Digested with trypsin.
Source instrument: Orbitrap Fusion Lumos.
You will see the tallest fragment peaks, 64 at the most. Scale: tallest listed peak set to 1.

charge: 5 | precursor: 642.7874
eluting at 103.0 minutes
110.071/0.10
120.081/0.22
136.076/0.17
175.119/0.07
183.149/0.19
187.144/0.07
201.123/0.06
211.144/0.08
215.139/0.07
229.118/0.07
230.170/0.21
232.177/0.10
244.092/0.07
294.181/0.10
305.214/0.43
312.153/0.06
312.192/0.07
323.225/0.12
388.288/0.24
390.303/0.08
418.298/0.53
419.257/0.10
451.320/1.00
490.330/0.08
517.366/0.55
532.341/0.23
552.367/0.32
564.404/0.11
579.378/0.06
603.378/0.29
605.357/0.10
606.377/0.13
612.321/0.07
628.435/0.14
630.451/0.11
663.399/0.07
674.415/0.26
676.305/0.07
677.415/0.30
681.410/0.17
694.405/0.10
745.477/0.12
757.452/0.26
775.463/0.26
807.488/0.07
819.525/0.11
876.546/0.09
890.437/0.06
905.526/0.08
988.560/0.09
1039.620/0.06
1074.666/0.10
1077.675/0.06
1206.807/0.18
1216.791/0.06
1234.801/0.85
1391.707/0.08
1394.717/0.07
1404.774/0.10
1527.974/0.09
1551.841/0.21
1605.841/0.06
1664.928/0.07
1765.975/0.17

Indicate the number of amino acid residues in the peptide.
Its length is 20 residues.

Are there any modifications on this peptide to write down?
Yes. On the peptide: a TMTpro tag on the N-terminus, deamidation on N4, a TMTpro tag on K6 and a TMTpro tag on K20.

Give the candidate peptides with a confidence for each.
[+304.2071]-LVIN[+0.9840]GK[+304.2071]PITIFQERDPTNIK[+304.2071]
ID confidence: 99%

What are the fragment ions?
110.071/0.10 unknown
120.081/0.22 F immonium
136.076/0.17 unknown
175.119/0.07 unknown
183.149/0.19 int PI-CO
187.144/0.07 int IT-CO
201.123/0.06 int IN[+0.9840]-CO
211.144/0.08 int PI
215.139/0.07 int IT
229.118/0.07 int IN[+0.9840]
230.170/0.21 unknown
232.177/0.10 unknown
244.092/0.07 unknown
294.181/0.10 int PIT-H2O
305.214/0.43 intact tag
312.153/0.06 unknown
312.192/0.07 int PIT
323.225/0.12 unknown
388.288/0.24 unknown
390.303/0.08 a1
418.298/0.53 b1
419.257/0.10 unknown
451.320/1.00 y1
490.330/0.08 int GK[+304.2071]
517.366/0.55 b2
532.341/0.23 unknown
552.367/0.32 unknown
564.404/0.11 y2
579.378/0.06 unknown
603.378/0.29 unknown
605.357/0.10 int N[+0.9840]GK[+304.2071]
606.377/0.13 unknown
612.321/0.07 unknown
628.435/0.14 unknown
630.451/0.11 b3
663.399/0.07 unknown
674.415/0.26 unknown
676.305/0.07 unknown
677.415/0.30 unknown
681.410/0.17 unknown
694.405/0.10 unknown
745.477/0.12 b4
757.452/0.26 unknown
775.463/0.26 unknown
807.488/0.07 unknown
819.525/0.11 unknown
876.546/0.09 y5
890.437/0.06 unknown
905.526/0.08 unknown
988.560/0.09 y14 2+
1039.620/0.06 unknown
1074.666/0.10 unknown
1077.675/0.06 unknown
1206.807/0.18 a6
1216.791/0.06 b6-H2O
1234.801/0.85 b6
1391.707/0.08 unknown
1394.717/0.07 unknown
1404.774/0.10 y9
1527.974/0.09 b9-H2O
1551.841/0.21 y10
1605.841/0.06 unknown
1664.928/0.07 y11
1765.975/0.17 y12

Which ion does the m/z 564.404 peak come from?
The ion y2 gives the peak at m/z 564.404; it corresponds to the last 2 residues (IK), charge 1+.